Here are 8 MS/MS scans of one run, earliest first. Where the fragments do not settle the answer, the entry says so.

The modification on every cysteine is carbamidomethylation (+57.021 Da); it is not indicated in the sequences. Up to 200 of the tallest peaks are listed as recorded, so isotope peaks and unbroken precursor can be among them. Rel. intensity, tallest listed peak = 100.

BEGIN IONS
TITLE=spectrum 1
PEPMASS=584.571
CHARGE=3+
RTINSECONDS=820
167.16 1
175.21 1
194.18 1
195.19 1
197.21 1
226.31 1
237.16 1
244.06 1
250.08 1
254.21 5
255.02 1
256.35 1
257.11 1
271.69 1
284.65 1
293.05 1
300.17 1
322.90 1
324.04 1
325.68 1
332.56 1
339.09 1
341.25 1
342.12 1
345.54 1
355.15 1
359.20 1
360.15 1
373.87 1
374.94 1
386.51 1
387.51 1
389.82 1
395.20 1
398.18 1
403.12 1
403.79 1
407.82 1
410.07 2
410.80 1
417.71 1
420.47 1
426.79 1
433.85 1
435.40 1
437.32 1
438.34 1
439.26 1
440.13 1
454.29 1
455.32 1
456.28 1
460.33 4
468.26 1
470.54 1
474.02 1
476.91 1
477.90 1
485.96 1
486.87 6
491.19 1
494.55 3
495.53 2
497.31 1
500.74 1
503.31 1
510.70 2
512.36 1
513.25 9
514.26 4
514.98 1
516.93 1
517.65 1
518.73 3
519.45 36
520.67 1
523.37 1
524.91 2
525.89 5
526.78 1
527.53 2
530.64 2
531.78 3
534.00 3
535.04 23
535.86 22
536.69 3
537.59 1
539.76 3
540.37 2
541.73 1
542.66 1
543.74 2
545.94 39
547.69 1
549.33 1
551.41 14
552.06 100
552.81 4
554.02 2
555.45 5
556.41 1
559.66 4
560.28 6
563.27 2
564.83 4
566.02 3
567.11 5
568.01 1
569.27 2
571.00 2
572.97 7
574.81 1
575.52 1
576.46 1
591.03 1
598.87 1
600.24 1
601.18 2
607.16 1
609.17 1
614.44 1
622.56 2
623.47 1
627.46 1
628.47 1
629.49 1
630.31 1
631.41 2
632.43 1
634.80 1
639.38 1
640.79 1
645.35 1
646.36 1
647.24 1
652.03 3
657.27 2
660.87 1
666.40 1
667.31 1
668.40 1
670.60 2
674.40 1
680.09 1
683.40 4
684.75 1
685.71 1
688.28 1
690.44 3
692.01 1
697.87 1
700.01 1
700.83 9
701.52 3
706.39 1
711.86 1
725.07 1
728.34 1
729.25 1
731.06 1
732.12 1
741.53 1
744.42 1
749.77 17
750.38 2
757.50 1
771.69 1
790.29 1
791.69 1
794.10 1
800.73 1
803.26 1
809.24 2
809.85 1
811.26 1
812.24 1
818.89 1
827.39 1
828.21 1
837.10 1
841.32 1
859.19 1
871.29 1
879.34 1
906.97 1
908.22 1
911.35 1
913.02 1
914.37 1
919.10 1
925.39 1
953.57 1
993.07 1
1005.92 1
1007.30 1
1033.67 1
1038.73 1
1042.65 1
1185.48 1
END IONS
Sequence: RPSS(ph)SAS(ph)TKDSESPR 25%; alternatively RPSSS(ph)AS(ph)TKDSESPR 5%; alternatively another sequence or form 70%
Measured neutral mass: 1750.691 Da
Labelled peaks for the first candidate:
552.06  precursor-H3PO4 3+
535.04  y9-H2O 2+ or y9-NH3 2+
749.77  y13 2+
700.83  y13-H3PO4 2+
460.33  y8 2+
690.44  y6
531.78  b9 2+
657.27  y12-H3PO4 2+

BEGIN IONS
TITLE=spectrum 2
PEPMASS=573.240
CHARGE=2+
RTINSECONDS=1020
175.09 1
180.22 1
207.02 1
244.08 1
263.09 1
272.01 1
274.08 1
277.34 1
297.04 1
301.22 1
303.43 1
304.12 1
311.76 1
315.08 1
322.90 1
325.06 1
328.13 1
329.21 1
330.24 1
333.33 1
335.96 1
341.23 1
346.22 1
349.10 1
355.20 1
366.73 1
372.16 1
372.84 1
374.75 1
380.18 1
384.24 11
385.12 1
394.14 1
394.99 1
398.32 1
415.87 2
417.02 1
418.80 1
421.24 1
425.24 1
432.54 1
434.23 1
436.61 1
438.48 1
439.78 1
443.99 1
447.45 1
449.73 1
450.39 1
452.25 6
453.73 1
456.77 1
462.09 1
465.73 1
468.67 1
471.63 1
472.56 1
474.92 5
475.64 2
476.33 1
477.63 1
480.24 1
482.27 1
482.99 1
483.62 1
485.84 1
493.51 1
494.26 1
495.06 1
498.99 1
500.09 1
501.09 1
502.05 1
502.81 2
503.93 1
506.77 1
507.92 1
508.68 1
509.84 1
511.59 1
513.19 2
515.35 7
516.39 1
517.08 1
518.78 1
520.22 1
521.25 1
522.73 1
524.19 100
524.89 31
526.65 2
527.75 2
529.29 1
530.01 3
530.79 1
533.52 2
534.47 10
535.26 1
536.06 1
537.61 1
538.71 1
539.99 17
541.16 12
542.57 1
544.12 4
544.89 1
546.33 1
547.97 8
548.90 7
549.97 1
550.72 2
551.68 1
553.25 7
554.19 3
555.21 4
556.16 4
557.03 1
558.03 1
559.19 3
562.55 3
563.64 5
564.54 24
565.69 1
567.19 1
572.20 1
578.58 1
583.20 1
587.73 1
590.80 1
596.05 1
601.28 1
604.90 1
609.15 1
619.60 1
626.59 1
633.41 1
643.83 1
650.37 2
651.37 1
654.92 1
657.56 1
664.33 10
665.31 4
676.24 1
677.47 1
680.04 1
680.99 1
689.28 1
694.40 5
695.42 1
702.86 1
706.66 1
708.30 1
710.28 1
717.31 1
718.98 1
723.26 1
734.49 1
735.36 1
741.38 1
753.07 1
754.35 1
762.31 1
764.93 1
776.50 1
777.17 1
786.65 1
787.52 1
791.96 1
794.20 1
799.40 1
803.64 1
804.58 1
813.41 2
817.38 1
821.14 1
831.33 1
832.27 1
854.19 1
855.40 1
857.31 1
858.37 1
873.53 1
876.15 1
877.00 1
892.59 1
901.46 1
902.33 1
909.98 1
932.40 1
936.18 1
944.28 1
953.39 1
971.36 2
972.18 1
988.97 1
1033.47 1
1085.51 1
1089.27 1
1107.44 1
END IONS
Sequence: RSAS(ph)PDYNR 35%; alternatively another sequence or form 65%
Measured neutral mass: 1144.465 Da
Labelled peaks:
524.19  precursor-H3PO4 2+
564.54  precursor-H2O 2+
384.24  b4-H3PO4
664.33  y5
452.25  y3
694.40  b6
665.31  y5 isotope
813.41  y6-H2O
385.12  b4-H3PO4 isotope
695.42  b6 isotope

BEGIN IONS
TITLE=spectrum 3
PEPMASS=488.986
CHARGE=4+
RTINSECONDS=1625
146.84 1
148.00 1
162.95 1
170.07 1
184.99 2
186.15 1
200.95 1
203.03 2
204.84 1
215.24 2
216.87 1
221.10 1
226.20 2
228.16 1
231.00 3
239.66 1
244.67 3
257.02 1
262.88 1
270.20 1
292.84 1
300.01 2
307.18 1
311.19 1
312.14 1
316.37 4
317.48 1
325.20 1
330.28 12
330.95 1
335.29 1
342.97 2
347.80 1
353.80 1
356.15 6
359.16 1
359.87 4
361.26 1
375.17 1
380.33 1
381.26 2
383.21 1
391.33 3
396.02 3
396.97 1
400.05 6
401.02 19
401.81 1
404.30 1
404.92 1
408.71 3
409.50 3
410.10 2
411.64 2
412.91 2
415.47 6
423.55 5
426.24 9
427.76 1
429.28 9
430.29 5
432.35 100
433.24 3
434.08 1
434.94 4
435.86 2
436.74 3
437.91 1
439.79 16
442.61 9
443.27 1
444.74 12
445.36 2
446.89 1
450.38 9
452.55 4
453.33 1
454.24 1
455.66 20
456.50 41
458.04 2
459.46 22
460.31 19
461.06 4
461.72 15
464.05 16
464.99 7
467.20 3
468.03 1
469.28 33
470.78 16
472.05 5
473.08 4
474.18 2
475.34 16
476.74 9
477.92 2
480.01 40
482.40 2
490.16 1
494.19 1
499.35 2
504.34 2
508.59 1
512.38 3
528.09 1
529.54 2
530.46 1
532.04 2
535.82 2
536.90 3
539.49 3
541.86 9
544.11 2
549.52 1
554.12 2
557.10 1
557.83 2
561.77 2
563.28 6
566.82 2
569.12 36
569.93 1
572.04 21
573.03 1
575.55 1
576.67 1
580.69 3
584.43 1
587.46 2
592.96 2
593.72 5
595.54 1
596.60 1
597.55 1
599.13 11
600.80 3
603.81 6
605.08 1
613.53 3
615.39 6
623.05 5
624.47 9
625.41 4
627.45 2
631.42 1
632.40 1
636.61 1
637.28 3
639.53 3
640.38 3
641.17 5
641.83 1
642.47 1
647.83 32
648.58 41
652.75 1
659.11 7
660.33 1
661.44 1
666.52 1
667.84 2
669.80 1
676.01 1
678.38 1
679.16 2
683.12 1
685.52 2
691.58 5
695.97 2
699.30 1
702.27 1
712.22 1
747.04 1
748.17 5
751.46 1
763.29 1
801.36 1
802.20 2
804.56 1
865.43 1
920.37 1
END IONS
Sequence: TEEVLSPDGS(ph)PSKSPSKK 60%; alternatively TEEVLSPDGSPSKSPS(ph)KK 15%; alternatively TEEVLSPDGSPSKS(ph)PSKK 15%
Protein: Gamma-adducin (Add3, Q9QYB5); Protein positions: 668-685; Measured neutral mass: 1951.915 Da
Labelled peaks for the first candidate:
432.35  y12 3+
647.83  y12 2+
459.46  y4
330.28  b6 2+
599.13  y12-H3PO4 2+ or y11 2+
541.86  y10 2+
691.58  y13 2+

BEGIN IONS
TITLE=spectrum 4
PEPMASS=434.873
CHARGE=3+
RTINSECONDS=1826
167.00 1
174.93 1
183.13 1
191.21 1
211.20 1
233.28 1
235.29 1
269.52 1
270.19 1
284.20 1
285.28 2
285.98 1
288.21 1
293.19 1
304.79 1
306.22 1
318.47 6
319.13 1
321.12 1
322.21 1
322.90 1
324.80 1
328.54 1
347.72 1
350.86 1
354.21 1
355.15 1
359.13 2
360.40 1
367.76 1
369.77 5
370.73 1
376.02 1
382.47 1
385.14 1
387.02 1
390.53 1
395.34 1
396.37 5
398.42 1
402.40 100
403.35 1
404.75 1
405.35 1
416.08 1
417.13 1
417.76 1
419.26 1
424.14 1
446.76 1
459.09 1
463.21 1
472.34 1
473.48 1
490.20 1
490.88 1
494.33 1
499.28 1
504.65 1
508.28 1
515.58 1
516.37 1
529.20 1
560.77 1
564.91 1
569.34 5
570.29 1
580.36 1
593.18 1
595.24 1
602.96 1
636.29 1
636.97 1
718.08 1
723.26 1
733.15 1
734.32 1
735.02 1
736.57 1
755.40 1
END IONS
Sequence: S(ph)RSRS(ph)PLAIR 45%; alternatively SRS(ph)RS(ph)PLAIR 35%; alternatively S(ph)RS(ph)RSPLAIR 5%
Protein: Serine/arginine repetitive matrix protein 2 (Srrm2, Q8BTI8); Protein positions: 1994-2003; Measured neutral mass: 1301.597 Da
Labelled peaks for the first candidate:
402.40  precursor-H3PO4 3+
318.47  b5-H3PO4 2+
569.34  y5
570.29  y5 isotope

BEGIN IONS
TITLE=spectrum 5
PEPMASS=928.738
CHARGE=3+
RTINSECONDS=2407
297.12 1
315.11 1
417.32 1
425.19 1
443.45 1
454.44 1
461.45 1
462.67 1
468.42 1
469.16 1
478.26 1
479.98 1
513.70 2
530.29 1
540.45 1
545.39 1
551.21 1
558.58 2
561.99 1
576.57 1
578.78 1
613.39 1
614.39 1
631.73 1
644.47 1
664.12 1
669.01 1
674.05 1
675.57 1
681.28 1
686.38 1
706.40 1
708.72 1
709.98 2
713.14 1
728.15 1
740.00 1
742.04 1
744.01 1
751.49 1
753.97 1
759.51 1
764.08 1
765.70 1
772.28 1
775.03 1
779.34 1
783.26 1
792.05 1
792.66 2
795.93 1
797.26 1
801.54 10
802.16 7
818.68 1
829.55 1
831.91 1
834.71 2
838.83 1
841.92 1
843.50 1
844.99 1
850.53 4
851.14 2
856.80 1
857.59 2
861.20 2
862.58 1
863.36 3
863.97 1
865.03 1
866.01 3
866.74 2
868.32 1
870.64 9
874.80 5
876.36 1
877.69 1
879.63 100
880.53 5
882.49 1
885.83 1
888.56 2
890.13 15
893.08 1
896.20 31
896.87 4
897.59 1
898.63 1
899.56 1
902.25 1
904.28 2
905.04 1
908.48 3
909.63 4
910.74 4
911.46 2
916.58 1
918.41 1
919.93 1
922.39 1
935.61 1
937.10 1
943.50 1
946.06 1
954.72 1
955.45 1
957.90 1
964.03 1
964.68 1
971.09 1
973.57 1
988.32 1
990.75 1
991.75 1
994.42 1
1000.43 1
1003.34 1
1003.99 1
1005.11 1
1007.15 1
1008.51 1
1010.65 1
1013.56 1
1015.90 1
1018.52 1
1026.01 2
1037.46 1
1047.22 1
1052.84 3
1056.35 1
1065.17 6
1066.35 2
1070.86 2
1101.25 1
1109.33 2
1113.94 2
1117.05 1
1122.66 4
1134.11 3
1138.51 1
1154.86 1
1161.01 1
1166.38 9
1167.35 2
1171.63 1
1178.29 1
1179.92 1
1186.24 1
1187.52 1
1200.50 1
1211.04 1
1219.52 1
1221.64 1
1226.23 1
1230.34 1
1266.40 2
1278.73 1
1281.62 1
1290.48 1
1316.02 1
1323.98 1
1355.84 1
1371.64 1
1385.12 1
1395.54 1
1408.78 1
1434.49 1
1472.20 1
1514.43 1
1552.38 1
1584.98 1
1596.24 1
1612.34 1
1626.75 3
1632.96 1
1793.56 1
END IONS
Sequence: VSQKDPVTYVS(ph)ETDEDDDFVCKK 80%; alternatively VSQKDPVTYVSET(ph)DEDDDFVCKK 10%; alternatively VSQKDPVT(ph)YVSETDEDDDFVCKK 5%
Protein: Replication factor C subunit 1 (Rfc1, P35601); Protein positions: 97-119; Measured neutral mass: 2783.192 Da
Labelled peaks for the first candidate:
879.63  b15 2+
896.20  precursor-H3PO4 3+
890.13  y22-H2O 3+ or y22-NH3 3+
870.64  b15-H2O 2+
1166.38  b20-H2O 2+
1065.17  y18-H3PO4 2+
874.80  y14-H2O 2+
1122.66  y19-H3PO4 2+
863.36  y22-H3PO4 3+
1052.84  b18 2+
1113.94  y18 2+
888.56  b16-H3PO4 2+
866.74  y21 3+

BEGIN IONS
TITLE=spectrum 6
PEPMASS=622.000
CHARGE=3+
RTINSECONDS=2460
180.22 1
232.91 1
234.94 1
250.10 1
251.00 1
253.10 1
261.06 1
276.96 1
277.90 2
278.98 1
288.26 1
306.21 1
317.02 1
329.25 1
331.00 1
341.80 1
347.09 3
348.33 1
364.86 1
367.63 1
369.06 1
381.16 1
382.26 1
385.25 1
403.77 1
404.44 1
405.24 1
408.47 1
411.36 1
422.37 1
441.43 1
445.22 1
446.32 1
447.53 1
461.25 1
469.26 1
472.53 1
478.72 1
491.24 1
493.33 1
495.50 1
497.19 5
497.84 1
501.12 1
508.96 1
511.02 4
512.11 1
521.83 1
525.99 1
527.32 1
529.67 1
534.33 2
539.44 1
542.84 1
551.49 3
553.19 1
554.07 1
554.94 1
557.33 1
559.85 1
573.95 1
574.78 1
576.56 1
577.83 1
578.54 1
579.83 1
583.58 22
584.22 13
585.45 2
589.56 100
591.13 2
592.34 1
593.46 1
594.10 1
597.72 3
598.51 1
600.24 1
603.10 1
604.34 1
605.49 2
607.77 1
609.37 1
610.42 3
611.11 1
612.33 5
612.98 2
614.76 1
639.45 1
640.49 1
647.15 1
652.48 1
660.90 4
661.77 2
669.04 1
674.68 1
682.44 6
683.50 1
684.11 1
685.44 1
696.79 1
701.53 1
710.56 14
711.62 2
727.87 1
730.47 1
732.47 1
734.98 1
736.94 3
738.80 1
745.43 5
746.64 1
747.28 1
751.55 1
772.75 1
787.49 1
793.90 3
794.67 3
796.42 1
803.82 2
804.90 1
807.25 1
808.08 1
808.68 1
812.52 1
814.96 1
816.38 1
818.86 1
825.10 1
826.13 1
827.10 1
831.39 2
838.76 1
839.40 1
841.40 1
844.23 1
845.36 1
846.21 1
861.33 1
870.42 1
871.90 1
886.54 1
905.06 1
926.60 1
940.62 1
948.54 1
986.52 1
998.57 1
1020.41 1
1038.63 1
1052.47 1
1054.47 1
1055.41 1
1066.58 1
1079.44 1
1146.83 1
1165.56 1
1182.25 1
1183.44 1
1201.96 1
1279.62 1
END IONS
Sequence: NYS(ph)VGSRPLKPLSPLR 99%
PTMs: phosphorylation on S3; Bonds covered: 5 of 15; Protein: 6-phosphofructo-2-kinase/fructose-2,6-bisphosphatase 2 (Pfkfb2, P70265); Protein positions: 484-499; Measured neutral mass: 1862.978 Da; Order taken from the database: N1-Y2, G5-R7, P8-K10, P11-R16
Labelled peaks:
589.56  precursor-H3PO4 3+
710.56  y13 2+
584.22  b5-NH3 or y15 3+
682.44  y6
497.19  y14-H3PO4 3+
745.43  y14-H3PO4 2+
660.90  y12 2+
511.02  y9 2+
347.09  b3-H3PO4
551.49  y15-H3PO4 3+
793.90  y14 2+
277.90  b2
683.50  y6 isotope

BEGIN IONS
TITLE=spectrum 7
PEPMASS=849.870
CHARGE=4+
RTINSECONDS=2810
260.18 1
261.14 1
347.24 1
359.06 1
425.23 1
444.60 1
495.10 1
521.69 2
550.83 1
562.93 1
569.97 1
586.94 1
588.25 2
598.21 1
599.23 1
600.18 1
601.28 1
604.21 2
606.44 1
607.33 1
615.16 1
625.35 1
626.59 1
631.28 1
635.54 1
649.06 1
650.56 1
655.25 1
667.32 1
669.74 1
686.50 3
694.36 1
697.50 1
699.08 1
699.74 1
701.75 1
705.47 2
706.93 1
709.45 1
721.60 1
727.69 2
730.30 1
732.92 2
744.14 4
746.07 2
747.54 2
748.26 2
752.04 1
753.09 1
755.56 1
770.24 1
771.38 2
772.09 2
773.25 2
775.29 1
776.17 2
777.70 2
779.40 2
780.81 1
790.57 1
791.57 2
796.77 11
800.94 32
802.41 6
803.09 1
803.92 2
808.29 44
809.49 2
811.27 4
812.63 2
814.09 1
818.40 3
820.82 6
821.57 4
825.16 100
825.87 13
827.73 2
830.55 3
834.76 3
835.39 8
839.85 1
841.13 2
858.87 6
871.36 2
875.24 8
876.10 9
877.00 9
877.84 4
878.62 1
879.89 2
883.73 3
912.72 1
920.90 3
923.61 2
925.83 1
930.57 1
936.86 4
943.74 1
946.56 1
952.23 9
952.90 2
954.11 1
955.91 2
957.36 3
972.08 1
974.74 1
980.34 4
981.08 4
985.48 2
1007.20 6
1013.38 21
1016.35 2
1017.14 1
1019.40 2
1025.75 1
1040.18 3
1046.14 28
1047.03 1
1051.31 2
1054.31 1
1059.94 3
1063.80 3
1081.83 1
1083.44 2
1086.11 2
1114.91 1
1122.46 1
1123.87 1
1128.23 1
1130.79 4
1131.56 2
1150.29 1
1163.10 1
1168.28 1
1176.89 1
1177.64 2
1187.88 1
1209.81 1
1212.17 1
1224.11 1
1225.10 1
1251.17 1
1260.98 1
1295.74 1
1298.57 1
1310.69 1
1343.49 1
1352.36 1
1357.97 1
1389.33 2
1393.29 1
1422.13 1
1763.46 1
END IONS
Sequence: unidentified
Measured neutral mass: 3395.451 Da

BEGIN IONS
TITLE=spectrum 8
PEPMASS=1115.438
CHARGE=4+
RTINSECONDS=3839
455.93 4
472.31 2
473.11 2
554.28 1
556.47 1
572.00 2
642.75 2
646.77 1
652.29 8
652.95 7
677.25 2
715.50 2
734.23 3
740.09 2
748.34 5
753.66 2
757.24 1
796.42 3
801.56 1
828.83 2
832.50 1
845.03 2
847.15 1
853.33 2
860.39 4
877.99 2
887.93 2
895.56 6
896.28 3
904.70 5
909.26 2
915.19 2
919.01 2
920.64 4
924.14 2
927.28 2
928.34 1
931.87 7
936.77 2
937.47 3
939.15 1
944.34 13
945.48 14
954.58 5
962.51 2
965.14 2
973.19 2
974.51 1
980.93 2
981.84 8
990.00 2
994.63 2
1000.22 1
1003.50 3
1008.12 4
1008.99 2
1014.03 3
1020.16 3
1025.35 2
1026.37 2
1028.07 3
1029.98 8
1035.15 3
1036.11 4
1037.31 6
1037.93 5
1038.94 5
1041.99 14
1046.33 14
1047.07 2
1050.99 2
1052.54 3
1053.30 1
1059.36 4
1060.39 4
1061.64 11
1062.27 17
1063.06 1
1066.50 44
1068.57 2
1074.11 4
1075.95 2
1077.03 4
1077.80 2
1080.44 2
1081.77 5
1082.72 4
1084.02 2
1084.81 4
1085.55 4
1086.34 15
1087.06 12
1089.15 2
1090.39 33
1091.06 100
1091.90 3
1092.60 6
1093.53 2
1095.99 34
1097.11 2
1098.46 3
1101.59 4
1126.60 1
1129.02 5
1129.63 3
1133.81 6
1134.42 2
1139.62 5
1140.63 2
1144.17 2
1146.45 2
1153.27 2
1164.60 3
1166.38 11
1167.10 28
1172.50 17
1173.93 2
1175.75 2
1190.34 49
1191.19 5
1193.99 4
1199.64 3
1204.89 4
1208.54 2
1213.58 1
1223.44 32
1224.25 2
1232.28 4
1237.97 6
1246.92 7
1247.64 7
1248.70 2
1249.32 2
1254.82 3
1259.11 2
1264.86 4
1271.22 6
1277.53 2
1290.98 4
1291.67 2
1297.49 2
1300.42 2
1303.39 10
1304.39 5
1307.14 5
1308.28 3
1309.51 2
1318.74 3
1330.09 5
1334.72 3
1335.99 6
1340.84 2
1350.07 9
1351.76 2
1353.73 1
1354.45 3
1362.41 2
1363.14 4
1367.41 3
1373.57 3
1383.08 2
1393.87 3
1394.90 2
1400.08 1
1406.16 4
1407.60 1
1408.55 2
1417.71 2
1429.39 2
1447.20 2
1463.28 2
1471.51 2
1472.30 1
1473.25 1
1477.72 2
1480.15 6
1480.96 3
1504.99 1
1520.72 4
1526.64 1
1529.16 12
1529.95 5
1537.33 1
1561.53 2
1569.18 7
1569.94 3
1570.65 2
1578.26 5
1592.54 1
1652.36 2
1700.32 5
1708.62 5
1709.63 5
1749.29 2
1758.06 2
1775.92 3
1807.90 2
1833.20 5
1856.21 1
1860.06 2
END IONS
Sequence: unknown
Measured neutral mass: 4457.723 Da

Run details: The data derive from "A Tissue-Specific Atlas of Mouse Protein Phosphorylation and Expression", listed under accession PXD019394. Sample species: Mus musculus. Conditions of this sample: run type: fraction series; material: testis; extract: phosphopeptides, SCX-IMAC enrichment; fraction: 12. The digest was prepared with trypsin. Instrument used: LTQ Orbitrap. Fragmentation used: CID. MS2 resolution: low (0.5 m/z tolerance).